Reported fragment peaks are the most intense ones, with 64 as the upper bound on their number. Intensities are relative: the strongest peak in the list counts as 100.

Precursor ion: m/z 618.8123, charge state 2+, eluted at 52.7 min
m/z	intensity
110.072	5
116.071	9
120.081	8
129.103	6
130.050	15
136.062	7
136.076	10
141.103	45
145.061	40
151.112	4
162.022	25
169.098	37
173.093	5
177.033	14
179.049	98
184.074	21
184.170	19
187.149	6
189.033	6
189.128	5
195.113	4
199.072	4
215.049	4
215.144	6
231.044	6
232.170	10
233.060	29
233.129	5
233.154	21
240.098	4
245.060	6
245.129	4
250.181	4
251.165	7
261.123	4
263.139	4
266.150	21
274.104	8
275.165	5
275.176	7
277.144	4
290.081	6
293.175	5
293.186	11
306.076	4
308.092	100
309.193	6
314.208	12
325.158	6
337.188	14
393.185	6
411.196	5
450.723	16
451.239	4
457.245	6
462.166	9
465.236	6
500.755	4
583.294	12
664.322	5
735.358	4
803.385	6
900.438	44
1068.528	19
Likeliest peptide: APPAPPFQGHAF
How sure: confident, 99%
Other contenders: none close
PTMs: none; Molecular formula: C60H81N15O14; Calculated mass: 1235.6087 Da; Precursor mass error: +1.1 ppm; Matched intensity: 28%; Order not fixed by the main ion series: P6-H10, A11-F12
Explained peaks:
m/z 110.072: immonium H
m/z 120.081: immonium F
m/z 141.103: a2
m/z 169.098: b2
m/z 266.150: b3
m/z 309.193: a4
m/z 337.188: b4
m/z 450.723: y8^2
m/z 500.755: b10^2
m/z 583.294: y11^2
m/z 664.322: int(PPFQGH)
m/z 803.385: y7
m/z 900.438: y8
m/z 1068.528: y10

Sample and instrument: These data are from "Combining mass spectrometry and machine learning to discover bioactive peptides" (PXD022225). Species: Mus musculus. Protease: none. Fragmentation by HCD.